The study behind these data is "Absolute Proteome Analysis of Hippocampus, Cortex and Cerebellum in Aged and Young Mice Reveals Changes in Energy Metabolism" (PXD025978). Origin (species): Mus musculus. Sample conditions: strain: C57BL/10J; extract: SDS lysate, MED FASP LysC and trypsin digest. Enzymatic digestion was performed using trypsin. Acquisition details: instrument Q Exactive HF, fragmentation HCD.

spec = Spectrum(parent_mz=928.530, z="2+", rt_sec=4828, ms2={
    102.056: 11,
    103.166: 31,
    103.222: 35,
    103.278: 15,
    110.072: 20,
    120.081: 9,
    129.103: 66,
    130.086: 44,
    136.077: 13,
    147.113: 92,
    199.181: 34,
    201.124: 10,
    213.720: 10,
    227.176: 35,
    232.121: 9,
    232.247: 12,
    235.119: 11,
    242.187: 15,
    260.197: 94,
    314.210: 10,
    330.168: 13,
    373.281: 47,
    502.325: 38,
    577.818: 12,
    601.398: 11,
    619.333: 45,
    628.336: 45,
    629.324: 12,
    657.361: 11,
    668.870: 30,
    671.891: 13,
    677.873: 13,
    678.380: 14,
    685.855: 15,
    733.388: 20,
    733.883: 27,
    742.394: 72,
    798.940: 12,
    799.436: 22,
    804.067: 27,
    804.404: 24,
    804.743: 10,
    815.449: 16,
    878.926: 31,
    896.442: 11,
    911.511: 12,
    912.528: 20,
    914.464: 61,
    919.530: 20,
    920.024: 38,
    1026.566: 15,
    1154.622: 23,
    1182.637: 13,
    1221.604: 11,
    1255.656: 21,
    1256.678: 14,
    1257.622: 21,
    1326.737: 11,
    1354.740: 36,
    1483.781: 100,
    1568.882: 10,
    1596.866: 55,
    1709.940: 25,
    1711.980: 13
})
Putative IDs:
1. LLSAEERINQTVEILK - 0.99
Theoretical neutral mass: 1855.0415 Da; Explained intensity: 73%; Bonds covered: 12 of 15; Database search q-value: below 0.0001; Residues whose order the peaks leave open: A4-E5, E6-R7
What each peak is:
mz,ion
102.06,imm E
129.10,y(1)-H2O
130.09,y(1)-NH3
147.11,y(1)
199.18,a(2)
201.12,internal-LS
227.18,b(2)
242.19,y(2)-H2O
260.20,y(2)
314.21,b(3)
330.17,internal-TVE
373.28,y(3)
502.33,y(4)
577.82,b(10)++
601.40,y(5)
619.33,b(11)-H2O++
628.34,b(11)++
668.87,b(12)-H2O++
671.89,y(11)++
677.87,b(12)++
678.38,b(12)++ 13C
733.39,b(13)-H2O++
733.88,b(13)-NH3++
742.39,b(13)++
798.94,b(14)++
799.44,b(7)
815.45,y(14)++
912.53,b(8)
919.53,prec-H2O++
920.02,prec-NH3++
1026.57,b(9)
1154.62,b(10)
1255.66,b(11)
1326.74,a(12)
1354.74,b(12)
1483.78,b(13)
1596.87,b(14)
1709.94,b(15)